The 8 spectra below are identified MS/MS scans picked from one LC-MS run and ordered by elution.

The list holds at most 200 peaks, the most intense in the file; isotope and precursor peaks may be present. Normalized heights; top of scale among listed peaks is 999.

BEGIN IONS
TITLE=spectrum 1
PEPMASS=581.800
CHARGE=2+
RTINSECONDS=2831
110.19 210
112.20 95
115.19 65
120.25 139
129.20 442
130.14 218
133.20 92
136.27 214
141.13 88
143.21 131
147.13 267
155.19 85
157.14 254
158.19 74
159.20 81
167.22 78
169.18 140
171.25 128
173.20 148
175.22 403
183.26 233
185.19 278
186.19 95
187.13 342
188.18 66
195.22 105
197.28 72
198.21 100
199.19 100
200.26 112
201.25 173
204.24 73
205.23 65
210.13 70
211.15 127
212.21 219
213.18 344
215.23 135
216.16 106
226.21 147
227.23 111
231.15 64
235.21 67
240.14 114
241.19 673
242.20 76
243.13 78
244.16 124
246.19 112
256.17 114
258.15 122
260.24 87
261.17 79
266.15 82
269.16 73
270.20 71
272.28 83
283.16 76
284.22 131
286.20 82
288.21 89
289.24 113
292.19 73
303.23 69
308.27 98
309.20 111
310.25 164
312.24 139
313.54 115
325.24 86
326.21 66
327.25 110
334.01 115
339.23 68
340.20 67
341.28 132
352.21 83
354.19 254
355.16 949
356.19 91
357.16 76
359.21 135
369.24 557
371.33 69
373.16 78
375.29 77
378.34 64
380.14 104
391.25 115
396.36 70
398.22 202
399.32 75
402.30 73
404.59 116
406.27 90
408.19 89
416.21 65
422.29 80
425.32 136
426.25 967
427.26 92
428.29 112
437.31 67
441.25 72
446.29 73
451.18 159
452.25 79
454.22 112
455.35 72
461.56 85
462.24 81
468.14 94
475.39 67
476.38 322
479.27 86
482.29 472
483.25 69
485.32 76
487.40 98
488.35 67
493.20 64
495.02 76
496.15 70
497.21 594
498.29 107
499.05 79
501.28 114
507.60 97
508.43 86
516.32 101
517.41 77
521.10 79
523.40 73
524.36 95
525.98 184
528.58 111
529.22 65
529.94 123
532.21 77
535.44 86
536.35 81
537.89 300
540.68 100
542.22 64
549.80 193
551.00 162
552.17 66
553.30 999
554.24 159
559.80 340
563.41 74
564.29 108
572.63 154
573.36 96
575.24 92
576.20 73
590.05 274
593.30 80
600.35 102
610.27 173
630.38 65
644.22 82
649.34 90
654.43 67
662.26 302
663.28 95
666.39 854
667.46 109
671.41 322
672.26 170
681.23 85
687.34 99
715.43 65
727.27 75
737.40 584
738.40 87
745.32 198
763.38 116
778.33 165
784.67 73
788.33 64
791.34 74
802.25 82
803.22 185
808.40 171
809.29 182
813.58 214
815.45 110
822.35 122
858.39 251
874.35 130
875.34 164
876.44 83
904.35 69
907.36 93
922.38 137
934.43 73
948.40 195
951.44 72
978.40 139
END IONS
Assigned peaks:
553.30: y5
426.25: b5
355.16: b4
666.39: y6
497.21: b6
737.40: y7
369.24: y3
482.29: y4
175.22: y1
157.14: y1-H2O
212.21: a3
398.22: a5
610.27: b7
808.40: y8
554.24: y5 M+1
312.24: y2
240.14: b3
667.46: y6 M+1
498.29: b6 M+1
427.26: b5 M+1
356.19: b4 M+1
408.19: b5-H2O
141.13: a2
738.40: y7 M+1
352.21: y3-NH3
593.30: b7-NH3
483.25: y4 M+1
Assignment: [Gln->pyro-Glu]-QGADAALALGHR (firm)
Chemical formula: C49H79N17O16
Order not fixed by the main ion series: Q1-A3

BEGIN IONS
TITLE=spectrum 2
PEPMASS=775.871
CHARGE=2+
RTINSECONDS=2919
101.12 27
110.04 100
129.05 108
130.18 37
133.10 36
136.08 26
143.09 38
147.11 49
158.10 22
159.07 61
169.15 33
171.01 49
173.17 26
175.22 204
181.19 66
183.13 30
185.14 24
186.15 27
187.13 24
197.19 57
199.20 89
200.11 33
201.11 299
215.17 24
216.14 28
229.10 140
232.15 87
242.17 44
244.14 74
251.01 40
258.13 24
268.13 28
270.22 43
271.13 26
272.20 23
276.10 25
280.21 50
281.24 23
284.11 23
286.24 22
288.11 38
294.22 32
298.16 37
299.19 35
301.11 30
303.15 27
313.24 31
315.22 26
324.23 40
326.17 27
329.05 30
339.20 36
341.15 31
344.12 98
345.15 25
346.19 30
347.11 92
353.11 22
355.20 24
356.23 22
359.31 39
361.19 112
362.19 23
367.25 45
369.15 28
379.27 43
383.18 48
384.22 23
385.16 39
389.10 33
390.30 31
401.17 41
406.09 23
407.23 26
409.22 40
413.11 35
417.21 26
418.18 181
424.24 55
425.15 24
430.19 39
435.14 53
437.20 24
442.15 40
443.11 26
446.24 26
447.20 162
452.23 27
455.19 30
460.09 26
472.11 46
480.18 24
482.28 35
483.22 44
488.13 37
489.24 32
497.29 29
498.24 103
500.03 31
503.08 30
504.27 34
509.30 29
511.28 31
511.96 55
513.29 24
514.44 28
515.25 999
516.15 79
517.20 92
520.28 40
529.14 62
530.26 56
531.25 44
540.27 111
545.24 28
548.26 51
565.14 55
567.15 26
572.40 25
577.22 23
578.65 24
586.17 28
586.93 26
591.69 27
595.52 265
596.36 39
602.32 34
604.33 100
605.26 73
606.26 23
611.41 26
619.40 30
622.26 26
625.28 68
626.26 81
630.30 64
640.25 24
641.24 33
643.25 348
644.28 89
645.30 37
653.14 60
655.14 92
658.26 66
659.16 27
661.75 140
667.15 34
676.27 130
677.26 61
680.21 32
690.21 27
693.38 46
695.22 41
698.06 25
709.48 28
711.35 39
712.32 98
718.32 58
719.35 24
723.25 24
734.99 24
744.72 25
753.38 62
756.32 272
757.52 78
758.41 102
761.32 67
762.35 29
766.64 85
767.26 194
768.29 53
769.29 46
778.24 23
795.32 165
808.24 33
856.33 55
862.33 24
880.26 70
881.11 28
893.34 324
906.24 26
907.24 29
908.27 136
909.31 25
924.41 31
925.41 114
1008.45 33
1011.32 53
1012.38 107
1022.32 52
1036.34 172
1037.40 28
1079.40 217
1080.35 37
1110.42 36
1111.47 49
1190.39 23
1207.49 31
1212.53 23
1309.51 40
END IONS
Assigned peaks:
515.25: y4
643.25: y5
893.34: y7
201.11: a2
756.32: y6
1079.40: y9
175.22: y1
418.18: y3
1036.34: b9
795.32: b7
447.20: y7^2+
661.75: y11^2+
229.10: b2
908.27: b8
361.19: y2
540.27: y9^2+
498.24: y4-NH3
604.33: y10^2+
110.04: imm H
344.12: b3
644.28: y5 M+1
766.64: parent-H2O^2+
626.26: y5-NH3
516.15: y4 M+1
757.52: y6 M+1
658.26: b6
529.14: b5
159.07: imm W
472.11: b4
1080.35: y9 M+1
1207.49: y10
1037.40: b9 M+1
659.16: b6 M+1
326.17: b3-H2O
909.31: b8 M+1
640.25: b6-H2O
362.19: y2 M+1
Assignment: DLDQGEHLQPGWR (firm)
Chemical formula: C67H99N21O22
Order not fixed by the main ion series: D1-L2

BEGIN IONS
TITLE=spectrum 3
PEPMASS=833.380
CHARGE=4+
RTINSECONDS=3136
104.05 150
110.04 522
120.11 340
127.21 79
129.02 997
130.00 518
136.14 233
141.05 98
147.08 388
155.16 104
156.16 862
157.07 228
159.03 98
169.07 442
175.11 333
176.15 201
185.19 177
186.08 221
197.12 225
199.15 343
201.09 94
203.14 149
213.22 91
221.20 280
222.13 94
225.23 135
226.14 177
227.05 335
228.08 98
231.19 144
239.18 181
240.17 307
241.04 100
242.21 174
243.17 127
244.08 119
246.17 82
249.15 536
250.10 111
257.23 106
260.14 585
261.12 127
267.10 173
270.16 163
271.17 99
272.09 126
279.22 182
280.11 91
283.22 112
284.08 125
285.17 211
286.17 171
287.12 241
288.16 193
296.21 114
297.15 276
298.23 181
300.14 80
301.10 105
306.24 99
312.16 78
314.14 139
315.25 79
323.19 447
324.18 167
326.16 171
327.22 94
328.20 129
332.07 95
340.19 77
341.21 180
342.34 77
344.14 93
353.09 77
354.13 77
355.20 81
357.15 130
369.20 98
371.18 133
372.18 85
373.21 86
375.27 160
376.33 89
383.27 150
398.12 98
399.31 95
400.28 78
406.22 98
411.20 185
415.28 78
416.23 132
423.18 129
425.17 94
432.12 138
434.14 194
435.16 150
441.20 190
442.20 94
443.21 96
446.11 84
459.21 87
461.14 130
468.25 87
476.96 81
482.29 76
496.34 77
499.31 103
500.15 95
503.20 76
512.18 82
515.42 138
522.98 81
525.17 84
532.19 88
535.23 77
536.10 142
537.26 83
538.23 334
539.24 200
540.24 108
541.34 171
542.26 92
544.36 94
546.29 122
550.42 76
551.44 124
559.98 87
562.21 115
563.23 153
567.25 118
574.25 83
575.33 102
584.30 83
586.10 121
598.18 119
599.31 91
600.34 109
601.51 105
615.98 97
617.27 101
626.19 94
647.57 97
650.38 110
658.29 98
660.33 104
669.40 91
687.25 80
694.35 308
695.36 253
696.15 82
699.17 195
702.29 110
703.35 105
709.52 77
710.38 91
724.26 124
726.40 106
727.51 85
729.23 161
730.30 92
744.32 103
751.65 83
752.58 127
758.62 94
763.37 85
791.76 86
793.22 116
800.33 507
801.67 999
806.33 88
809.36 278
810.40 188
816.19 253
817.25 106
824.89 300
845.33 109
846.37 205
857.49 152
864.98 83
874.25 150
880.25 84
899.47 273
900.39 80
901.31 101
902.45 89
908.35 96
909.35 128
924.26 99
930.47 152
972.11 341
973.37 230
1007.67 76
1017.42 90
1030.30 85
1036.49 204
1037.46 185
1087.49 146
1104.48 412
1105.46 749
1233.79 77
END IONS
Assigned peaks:
110.04: imm H
800.33: y7
972.11: y17^2+
175.11: y1
899.47: y8
136.14: imm Y
1036.49: y9 or y18^2+
857.49: b15^2+
383.27: y3
203.14: b2
461.14: b4
598.18: y5
575.33: b5
159.03: imm W
332.07: b3
246.17: y2
900.39: y8 M+1
Assignment: MAEENKWTATPEPVEDTSDYHVTTSQHAR (good)
Chemical formula: C141H212N40O52S
Order not fixed by the main ion series: M1-A2, K6-E12, P13-E15, D16-H21, S25-Q26

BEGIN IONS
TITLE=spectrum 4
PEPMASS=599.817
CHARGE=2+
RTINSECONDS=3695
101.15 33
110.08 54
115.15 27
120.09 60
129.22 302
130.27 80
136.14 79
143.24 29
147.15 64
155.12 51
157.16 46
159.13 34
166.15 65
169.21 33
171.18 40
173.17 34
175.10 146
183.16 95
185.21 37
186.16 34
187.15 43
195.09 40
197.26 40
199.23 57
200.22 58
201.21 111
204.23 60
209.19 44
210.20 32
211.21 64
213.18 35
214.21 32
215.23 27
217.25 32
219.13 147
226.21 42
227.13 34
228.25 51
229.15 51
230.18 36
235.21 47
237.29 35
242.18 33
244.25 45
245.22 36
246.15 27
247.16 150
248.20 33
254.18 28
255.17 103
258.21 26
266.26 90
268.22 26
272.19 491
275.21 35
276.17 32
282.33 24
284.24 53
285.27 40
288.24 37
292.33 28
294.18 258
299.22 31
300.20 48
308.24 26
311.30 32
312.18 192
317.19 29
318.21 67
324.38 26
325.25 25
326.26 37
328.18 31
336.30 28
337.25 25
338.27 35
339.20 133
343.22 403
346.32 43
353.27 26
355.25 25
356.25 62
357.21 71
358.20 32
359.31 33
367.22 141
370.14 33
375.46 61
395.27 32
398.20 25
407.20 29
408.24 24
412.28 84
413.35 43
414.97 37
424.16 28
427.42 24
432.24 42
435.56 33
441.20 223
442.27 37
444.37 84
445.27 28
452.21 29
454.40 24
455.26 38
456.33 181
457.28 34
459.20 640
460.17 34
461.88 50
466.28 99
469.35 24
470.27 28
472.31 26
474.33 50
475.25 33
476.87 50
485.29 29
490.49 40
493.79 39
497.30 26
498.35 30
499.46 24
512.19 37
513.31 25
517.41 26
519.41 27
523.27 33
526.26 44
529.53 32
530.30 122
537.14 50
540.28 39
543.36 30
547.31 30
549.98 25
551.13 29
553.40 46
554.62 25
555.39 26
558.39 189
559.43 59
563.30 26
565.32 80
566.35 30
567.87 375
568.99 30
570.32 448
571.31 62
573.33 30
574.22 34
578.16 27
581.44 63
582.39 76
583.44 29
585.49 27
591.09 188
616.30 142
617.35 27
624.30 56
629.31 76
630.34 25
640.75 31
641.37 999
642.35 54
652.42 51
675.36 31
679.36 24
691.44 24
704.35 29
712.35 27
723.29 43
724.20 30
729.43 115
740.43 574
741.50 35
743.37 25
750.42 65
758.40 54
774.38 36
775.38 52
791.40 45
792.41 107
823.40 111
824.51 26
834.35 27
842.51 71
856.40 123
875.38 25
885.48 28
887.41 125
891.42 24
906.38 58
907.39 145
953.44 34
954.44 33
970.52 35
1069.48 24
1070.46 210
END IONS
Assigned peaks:
641.37: y6
459.20: b4
740.43: y7
272.19: y2
570.32: y5
343.22: y3
294.18: b3-H2O
441.20: b4-H2O
312.18: b3
558.39: b5
591.09: parent-H2O^2+
456.33: y4
175.10: y1
887.41: y8
856.40: b8
530.30: a5
255.17: y2-NH3
444.37: y8^2+
629.31: b6
571.31: y5 M+1
559.43: b5 M+1
642.35: y6 M+1
195.09: b2-H2O
540.28: b5-H2O
741.50: y7 M+1
213.18: b2
457.28: y4 M+1
460.17: b4 M+1
630.34: b6 M+1
743.37: b7
Assignment: [Gln->pyro-Glu]-QTVM[Oxidation]VANLAPR (firm)
Chemical formula: C51H87N15O16S
Order not fixed by the main ion series: Q1-T2

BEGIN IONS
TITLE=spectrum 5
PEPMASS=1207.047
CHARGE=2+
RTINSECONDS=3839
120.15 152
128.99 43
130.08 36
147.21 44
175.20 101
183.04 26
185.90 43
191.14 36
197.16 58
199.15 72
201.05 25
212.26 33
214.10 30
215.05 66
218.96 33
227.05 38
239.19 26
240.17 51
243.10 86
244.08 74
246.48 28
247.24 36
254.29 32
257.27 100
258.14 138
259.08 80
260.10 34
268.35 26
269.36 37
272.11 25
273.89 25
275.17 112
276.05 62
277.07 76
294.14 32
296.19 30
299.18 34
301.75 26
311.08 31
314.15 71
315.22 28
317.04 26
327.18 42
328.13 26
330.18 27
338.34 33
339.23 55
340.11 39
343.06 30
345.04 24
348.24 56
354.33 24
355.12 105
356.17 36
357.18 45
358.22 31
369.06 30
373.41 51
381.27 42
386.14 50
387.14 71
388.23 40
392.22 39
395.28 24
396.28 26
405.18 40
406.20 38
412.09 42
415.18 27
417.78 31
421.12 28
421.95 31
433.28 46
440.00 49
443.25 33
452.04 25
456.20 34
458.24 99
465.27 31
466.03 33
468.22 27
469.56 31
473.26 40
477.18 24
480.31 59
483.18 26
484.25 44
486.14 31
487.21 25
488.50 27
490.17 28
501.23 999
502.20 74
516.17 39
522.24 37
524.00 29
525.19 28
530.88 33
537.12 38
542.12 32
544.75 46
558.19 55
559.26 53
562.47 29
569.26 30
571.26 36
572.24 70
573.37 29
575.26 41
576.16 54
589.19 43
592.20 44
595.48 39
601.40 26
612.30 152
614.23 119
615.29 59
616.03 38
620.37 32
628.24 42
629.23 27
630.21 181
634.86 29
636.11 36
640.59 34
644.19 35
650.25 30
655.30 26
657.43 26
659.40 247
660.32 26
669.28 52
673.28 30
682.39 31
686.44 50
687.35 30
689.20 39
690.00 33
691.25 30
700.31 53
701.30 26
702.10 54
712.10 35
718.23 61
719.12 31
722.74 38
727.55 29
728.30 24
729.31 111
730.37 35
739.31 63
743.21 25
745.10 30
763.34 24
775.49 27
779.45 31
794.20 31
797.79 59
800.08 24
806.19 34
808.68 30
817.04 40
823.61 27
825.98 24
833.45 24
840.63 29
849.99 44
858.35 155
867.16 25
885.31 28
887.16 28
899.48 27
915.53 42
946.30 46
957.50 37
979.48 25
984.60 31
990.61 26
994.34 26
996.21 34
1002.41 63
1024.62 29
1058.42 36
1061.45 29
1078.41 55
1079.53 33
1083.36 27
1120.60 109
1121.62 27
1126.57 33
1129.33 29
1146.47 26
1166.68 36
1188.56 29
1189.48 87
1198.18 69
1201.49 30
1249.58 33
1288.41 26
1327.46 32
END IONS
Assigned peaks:
501.23: y4
630.21: y5
858.35: y7
612.30: y5-H2O
120.15: imm F
258.14: y2-NH3
275.17: y2
729.31: y6
1120.60: y9
257.27: y2-H2O
243.10: b2
502.20: y4 M+1
314.15: b3
572.24: b5-H2O
700.31: b6-H2O
957.50: y8
730.37: y6 M+1
1249.58: y10
573.37: b5-H2O M+1
1121.62: y9 M+1
1146.47: b10-H2O
979.48: b8
Assignment: ELAFEQM[Oxidation]NNAEYVEVEPEQK (firm)
Chemical formula: C104H157N25O39S
Order not fixed by the main ion series: E1-L2, F4-N8, N9-A10, P17-E18, Q19-K20

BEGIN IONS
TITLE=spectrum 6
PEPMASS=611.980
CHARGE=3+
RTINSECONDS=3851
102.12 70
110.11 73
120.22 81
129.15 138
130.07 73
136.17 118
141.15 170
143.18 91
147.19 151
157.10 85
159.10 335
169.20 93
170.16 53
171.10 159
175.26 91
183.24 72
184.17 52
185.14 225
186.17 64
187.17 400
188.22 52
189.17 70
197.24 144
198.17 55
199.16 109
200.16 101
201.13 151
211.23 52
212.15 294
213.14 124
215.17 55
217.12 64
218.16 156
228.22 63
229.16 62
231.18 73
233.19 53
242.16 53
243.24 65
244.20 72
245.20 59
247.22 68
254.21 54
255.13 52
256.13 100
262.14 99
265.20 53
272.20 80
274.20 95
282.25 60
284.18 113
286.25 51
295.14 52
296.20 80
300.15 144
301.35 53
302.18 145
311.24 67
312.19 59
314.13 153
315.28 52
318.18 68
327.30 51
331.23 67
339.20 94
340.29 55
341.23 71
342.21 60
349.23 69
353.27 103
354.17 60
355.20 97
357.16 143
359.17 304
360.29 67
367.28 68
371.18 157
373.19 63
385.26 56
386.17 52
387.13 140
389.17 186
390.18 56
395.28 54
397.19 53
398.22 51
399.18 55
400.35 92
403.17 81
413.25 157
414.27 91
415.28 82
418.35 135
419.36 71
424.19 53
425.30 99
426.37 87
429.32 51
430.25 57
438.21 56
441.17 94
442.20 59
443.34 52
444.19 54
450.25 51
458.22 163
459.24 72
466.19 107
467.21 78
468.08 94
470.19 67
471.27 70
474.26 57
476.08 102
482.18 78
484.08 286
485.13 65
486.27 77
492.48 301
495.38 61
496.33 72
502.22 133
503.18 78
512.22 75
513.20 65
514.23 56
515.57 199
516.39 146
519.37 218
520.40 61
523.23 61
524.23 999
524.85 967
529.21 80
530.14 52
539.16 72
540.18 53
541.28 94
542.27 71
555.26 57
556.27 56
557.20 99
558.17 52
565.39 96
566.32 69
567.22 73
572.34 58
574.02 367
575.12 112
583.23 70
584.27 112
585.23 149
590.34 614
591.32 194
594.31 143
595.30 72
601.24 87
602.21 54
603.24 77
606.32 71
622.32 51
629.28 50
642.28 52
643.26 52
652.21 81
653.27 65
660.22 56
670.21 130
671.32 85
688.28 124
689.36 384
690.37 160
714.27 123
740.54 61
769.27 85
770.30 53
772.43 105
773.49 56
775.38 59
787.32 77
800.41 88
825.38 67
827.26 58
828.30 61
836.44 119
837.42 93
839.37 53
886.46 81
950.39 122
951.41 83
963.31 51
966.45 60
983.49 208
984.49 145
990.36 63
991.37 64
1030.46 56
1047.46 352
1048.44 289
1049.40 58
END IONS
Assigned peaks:
524.23: y10^2+
590.34: y6
187.17: b2
689.36: y7
574.02: y11^2+
1047.46: y10
159.10: a2
1048.44: y10 M+1
519.37: y5
591.32: y6 M+1
690.37: y7 M+1
218.16: y2
147.19: y1
357.16: b4-H2O
418.35: y4
688.28: b7
950.39: y9
836.44: y8
256.13: b3-H2O
557.20: b6-H2O
274.20: b3
951.41: y9 M+1
787.32: b8
331.23: y3
520.40: y5 M+1
Assignment: GESTEALVPNM[Oxidation]VATSLAK (firm)
Chemical formula: C77H132N20O29S
Order not fixed by the main ion series: G1-E2, T4-L7

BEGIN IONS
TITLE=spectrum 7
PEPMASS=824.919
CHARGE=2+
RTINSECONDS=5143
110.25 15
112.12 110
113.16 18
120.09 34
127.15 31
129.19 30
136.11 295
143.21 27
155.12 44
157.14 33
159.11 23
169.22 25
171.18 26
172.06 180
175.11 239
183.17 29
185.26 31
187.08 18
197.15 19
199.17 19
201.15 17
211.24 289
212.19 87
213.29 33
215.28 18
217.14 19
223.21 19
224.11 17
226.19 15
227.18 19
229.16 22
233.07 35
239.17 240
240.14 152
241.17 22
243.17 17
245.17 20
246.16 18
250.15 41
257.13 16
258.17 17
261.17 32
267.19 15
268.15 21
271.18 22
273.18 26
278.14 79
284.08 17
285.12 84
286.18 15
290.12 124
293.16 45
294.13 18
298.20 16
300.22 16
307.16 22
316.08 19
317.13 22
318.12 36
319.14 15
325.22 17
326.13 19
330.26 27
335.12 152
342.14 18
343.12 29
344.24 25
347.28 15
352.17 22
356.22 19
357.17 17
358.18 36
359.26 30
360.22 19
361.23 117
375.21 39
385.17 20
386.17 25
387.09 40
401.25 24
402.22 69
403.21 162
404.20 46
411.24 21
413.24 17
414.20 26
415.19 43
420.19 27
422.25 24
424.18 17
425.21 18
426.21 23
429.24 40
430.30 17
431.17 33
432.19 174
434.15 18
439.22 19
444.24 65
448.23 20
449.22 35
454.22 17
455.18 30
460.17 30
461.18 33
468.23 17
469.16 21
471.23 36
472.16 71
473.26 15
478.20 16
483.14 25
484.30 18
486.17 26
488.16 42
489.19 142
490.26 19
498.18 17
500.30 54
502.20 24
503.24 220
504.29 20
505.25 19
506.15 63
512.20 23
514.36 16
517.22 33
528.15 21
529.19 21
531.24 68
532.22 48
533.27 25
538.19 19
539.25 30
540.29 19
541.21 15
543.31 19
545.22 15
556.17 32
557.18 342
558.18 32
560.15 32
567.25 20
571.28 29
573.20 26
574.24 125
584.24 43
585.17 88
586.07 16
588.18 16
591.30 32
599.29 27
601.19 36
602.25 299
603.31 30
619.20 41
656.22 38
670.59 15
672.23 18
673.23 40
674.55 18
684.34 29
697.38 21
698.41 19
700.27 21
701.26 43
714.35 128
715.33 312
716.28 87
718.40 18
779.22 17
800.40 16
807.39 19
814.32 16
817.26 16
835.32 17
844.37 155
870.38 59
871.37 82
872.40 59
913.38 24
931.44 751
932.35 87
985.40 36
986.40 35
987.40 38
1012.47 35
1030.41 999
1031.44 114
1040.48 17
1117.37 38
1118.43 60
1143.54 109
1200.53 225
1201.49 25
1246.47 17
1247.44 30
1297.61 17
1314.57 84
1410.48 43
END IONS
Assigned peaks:
1030.41: y10
931.44: y9
715.33: y7
602.25: y6 or b6-NH3
136.11: imm Y
175.11: y1
1200.53: y12 or b12-NH3
503.24: y5
172.06: b2
432.19: y4
844.37: y8
335.12: b3
489.19: b5-NH3
290.12: y2
361.23: y3
1031.44: y10 M+1
1143.54: y11
585.17: y6-NH3
932.35: y9 M+1
716.28: y7 M+1
1314.57: y13
506.15: b5
584.24: y6-H2O
415.19: y4-NH3
701.26: b7-NH3
488.16: b5-H2O
619.20: b6
318.12: b3-NH3
449.22: b4
1012.47: y10-H2O
431.17: b4-H2O
591.30: a6
343.12: y3-H2O
486.17: y5-NH3
317.13: b3-H2O
307.16: a3
697.38: y7-H2O
700.27: b7-H2O
504.29: y5 M+1
490.26: b5-NH3 M+1
586.07: y6-NH3 M+1
Assignment: GNYNGIVSEIVAAADR (firm)
Chemical formula: C70H113N21O25
Order not fixed by the main ion series: G1-N2, I10-V11

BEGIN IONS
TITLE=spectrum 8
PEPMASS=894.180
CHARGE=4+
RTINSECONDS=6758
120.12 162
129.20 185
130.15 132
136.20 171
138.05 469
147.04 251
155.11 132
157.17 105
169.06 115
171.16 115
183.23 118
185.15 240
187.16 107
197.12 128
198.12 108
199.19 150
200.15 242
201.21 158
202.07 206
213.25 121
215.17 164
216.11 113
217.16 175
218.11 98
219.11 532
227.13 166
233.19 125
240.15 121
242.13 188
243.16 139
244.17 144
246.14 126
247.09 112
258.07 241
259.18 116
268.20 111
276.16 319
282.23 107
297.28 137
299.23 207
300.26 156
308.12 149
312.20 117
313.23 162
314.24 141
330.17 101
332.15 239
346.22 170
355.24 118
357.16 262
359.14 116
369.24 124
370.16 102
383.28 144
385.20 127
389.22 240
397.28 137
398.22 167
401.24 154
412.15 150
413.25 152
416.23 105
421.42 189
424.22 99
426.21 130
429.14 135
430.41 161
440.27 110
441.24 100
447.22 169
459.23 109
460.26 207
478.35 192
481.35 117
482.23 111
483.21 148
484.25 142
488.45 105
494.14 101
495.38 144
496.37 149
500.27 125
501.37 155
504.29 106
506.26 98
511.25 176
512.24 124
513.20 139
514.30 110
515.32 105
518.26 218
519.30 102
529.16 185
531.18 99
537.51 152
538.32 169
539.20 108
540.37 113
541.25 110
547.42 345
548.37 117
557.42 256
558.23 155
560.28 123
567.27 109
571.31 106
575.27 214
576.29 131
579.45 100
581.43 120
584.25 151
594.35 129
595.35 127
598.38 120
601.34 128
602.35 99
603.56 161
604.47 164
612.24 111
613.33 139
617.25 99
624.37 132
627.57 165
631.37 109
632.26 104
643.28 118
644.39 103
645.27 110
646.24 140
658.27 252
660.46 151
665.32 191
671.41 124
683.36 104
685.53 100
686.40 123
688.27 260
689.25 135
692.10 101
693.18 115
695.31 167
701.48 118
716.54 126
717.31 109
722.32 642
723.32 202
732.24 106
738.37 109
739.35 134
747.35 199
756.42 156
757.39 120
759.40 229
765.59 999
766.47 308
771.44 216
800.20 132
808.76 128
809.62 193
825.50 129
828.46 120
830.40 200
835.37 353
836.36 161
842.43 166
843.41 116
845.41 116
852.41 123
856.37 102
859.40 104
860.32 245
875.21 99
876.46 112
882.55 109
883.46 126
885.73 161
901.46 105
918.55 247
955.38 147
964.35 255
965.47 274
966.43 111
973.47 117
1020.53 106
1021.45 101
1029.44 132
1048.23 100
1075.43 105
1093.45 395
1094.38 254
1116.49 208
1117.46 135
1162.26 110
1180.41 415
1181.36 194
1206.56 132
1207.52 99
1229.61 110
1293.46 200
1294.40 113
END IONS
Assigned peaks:
765.59: y14^2+
722.32: b6-NH3
219.11: a2
1093.45: b9
835.37: b7-NH3
547.42: y4
276.16: y2
965.47: b8
1094.38: b9 M+1
147.04: y1
723.32: b6-NH3 M+1
747.35: y6
836.36: b7-NH3 M+1
660.46: y5 or b11^2+
739.35: b6
1206.56: b10
852.41: b7
548.37: y4 M+1
966.43: b8 M+1
882.55: y16^2+
1020.53: y9
1207.52: b10 M+1
Assignment: DMIQNHLLQILC[Carbamidomethyl]M[Oxidation]IAM[Oxidation]SPPSDLSADSIRDEK (good)
Chemical formula: C149H249N41O52S4
Order not fixed by the main ion series: D1-H6, L11-A15, M16-S17, P18-L22, S23-D25, S26-I27, R28-D29

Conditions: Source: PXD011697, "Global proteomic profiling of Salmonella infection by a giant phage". Material from Salmonella phage SPN3US was analysed. The sample: material: cells; medium: M9CA medium with glucose. Digestion of the proteins employed trypsin. Instrument | Orbitrap Fusion Lumos. Expect fragment mass errors of up to 0.5 m/z.